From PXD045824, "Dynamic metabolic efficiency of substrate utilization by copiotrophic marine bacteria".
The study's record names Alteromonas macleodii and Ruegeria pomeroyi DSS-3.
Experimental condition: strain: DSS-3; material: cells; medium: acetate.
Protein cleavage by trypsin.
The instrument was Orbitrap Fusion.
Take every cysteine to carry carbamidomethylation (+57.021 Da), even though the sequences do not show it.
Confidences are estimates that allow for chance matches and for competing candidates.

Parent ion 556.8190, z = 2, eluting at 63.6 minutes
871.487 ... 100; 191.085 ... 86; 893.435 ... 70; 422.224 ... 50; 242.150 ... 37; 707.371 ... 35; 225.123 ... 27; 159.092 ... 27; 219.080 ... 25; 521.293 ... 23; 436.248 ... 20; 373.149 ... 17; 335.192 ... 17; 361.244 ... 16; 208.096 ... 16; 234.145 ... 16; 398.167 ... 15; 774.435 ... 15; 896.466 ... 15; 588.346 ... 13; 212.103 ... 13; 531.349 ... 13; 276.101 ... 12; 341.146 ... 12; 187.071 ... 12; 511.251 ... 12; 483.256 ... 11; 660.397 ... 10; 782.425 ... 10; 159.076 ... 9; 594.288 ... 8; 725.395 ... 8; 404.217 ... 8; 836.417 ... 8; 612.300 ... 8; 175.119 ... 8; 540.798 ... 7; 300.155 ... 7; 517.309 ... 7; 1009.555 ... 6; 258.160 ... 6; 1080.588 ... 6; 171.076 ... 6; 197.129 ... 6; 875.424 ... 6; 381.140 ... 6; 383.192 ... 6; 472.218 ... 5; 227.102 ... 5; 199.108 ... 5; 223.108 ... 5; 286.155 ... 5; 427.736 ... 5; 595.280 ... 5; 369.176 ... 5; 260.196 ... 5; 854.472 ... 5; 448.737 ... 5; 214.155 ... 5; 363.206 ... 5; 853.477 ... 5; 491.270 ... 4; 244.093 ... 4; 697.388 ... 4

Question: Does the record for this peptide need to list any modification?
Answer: None to report.

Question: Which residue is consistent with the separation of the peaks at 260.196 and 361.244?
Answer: The separation is 101.048, consistent with threonine (T) at residue mass 101.048.

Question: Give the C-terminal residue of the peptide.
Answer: K, lysine.

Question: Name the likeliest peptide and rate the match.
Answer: LQPNEGITLK (99%)

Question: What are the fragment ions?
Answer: 260.196 (y(2)); 361.244 (y(3)); 531.349 (y(5)); 660.397 (y(6)); 774.435 (y(7)); 871.487 (y(8)); 436.248 (y(8) 2+); 242.150 (b(2)); 853.477 (y(8)-H2O); 427.736 (y(8)-NH3 2+); 491.270 (y(9)-H2O 2+); 225.123 (b(2)-NH3); 836.417 (b(8)-NH3); 214.155 (a(2)); 300.155 (int(EGI)); 341.146 (int(PNE)); 398.167 (int(PNEG)); 511.251 (int(PNEGI)); 612.300 (int(PNEGIT))
Probably mixed in: ASQGEIALNGHALQTR (3+, m/z 555.96): 159.076 (b(2)); 175.119 (y(1)); 517.309 (y(4)); 588.346 (y(5)); 782.425 (y(7)); 896.466 (y(8)); 1009.555 (y(9)); 1080.588 (y(10))